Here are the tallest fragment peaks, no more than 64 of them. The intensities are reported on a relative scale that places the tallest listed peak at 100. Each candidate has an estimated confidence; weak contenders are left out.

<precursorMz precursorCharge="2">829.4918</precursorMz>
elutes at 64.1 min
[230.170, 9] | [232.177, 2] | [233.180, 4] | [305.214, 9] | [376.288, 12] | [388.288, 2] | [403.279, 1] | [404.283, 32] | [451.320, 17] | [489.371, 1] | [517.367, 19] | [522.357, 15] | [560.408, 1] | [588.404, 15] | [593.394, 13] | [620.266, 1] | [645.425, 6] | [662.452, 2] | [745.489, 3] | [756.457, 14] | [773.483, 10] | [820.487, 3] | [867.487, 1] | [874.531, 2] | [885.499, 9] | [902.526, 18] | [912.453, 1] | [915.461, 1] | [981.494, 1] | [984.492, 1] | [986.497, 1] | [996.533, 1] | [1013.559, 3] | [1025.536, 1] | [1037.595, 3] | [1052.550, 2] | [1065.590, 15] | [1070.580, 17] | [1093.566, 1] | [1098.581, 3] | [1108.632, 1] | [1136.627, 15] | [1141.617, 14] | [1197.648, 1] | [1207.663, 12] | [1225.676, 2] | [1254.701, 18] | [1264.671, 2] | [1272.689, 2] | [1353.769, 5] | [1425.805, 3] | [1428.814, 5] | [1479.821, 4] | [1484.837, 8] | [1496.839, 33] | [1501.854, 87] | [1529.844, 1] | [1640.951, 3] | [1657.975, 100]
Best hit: (tmtpro)-VLAGQEYAAK(tmtpro)
Reliability: secure
Modifications: a TMTpro tag on the N-terminus and a TMTpro tag on K10
Elemental formula: C63[13C]14H126N14[15N]4O21
Explained intensity: 68%
Observed mass: 1656.969 Da
Residues whose order the peaks leave open: none
Labelled peaks: {"cleaved tag": 305.214, "a1": 376.288, "b1": 404.283, "y1": 451.320, "a2": 489.371, "b2": 517.367, "y2": 522.357, "a3": 560.408, "b3": 588.404, "y3": 593.394, "b4": 645.425, "a5": 745.489, "y4": 756.457, "b5": 773.483, "prec-H2O 2+": 820.487, "y5-H2O": 867.487, "a6": 874.531, "y5": 885.499, "b6": 902.526, "y6-NH3": 996.533, "y6": 1013.559, "a7": 1037.595, "b7": 1065.590, "y7": 1070.580, "a8": 1108.632, "b8": 1136.627, "y8": 1141.617, "b9": 1207.663, "y9": 1254.701, "prec": 1657.975}

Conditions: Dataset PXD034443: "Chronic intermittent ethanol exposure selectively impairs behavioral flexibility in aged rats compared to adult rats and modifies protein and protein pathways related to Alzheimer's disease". The material is from Rattus norvegicus. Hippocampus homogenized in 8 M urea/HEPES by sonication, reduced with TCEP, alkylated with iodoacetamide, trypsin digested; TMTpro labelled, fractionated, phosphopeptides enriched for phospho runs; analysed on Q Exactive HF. Sample details: material: hippocampus; time: young adult (8 weeks old at start); tmt mix: ethanol gavage and water gavage rats; fraction: 7. The proteins were cleaved with trypsin. MS/MS acquired on Q Exactive HF.